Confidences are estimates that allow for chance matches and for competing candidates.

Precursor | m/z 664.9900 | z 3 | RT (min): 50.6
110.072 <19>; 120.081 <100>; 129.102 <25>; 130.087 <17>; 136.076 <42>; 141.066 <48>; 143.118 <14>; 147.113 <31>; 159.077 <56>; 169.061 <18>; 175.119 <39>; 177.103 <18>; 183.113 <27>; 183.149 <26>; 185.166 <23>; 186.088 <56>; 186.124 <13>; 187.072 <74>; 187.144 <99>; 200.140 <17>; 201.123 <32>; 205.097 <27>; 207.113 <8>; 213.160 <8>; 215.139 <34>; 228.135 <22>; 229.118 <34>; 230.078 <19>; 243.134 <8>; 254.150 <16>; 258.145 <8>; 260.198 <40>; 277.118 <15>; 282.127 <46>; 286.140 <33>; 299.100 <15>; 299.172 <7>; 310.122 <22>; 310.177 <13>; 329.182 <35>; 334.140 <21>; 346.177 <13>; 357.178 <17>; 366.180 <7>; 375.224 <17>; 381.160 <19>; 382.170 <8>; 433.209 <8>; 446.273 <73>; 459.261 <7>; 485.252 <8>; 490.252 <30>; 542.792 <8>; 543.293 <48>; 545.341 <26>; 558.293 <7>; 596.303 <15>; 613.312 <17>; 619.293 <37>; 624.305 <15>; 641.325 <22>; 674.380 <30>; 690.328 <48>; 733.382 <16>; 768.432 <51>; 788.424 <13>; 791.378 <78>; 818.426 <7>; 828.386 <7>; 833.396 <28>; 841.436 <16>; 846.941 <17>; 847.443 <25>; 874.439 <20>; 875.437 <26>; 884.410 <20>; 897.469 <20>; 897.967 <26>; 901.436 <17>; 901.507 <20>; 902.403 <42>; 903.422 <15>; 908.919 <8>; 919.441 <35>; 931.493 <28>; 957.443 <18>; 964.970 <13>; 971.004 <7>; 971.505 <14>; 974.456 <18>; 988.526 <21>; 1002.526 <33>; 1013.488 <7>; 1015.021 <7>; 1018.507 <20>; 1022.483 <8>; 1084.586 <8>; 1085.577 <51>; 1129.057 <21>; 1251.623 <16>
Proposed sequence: ANLENVGFEVQTAEDDLK at M+1 [very likely]
Matched intensity: 30% | Cleavages seen: 12 of 17 | Protein match: Complement component C6 (C6, P13671) | Organism: Homo sapiens | Neutral mass: 1991.948 Da (M+1 peak)
Fragment ions: immonium F = 120.081 | y1-H2O+ = 129.102 | y1-NH3+ = 130.087 | y1+ = 147.113 | b2-NH3+ = 169.061 | b2+ = 186.088 | y2+ = 260.198 | b3+ = 299.172 | internal VQT = 329.182 | internal GFE = 334.140 | internal NLE = 357.178 | y3+ = 375.224 | internal VGFE = 433.209 | y4+ = 490.252 | y5+ = 619.293 | b6-NH3+ = 624.305 | b6+ = 641.325 | y6+ = 690.328 | y7+ = 791.378 | b8-NH3+ = 828.386 | y8-H2O+ = 901.436 | y8-NH3+ = 902.403 | y8+ = 919.441 | b9+ = 974.456 | y9+ = 1018.507

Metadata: The biological source of the sample is Homo sapiens. Ion dissociation was performed by HCD.